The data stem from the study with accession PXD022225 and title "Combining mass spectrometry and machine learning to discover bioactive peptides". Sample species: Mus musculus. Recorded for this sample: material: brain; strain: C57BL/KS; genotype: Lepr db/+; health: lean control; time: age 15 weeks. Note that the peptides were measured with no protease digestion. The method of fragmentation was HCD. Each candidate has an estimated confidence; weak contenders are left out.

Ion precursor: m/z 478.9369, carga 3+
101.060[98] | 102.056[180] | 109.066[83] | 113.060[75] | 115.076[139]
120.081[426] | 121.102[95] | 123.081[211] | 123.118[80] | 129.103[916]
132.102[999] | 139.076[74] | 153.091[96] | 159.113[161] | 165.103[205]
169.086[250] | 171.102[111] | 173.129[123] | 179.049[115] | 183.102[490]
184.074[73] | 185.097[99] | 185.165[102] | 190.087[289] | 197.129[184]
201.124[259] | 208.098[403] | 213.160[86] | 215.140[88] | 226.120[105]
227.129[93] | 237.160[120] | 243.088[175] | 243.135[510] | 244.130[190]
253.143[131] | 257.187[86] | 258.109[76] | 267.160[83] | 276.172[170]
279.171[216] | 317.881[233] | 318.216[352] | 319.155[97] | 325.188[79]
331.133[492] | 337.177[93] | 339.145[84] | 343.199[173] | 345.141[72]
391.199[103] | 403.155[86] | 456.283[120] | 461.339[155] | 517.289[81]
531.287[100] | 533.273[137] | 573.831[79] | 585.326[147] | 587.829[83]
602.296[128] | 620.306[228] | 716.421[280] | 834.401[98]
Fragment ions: [(132.102, "y1 +L"), (716.421, "y6"), (276.172, "b2 +FK"), (391.199, "b3 +D"), (533.273, "b5 +AA"), (620.306, "b6 +S"), (834.401, "b8 +VD"), (531.287, "b10 2+ +KV"), (587.829, "b11 2+ +L"), (243.135, "y2-H2O"), (602.296, "b6-H2O"), (258.109, "int(DAA)"), (343.199, "int(VDK)"), (345.141, "int(DAAS)"), (456.283, "int(DKVL)"), (102.056, "immonium E"), (120.081, "immonium F")]
Match: FKDAASVDKVLEL (very strong)
Mods: none; Chemical formula: C65H107N15O21; Calculated monoisotopic mass: 1433.7766 Da; Cleavages seen: 9 of 12; Protein match: Heterogeneous nuclear ribonucleoprotein D-like (Hnrnpdl, Q9Z130); Residues: 77-89; Protein's organism: Mus musculus; Measured neutral mass: 1433.789 Da; Order not shown by the fragments: F1-K2, K9-V10